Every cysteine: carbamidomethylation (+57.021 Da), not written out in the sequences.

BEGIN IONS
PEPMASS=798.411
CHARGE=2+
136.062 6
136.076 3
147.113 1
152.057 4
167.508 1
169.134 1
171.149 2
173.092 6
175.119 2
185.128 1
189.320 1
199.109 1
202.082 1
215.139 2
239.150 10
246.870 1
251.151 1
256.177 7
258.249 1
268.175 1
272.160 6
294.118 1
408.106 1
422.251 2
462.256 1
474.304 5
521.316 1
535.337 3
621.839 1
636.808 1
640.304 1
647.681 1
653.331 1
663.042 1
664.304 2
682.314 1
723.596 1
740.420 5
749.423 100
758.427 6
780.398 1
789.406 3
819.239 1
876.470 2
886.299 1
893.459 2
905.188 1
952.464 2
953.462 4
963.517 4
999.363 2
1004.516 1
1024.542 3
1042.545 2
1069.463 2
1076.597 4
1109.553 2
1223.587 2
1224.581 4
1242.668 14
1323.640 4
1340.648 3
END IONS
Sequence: no confident match

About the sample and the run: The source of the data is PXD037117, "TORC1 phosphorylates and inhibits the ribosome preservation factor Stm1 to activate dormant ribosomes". The study covers Saccharomyces cerevisiae and Homo sapiens. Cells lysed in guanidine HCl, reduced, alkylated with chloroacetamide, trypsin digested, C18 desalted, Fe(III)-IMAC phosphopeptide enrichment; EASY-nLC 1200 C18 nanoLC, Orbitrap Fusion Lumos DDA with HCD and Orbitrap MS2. Sample conditions: extract: phosphopeptides (Fe(III)-IMAC enrichment). Data were collected on Orbitrap Fusion Lumos.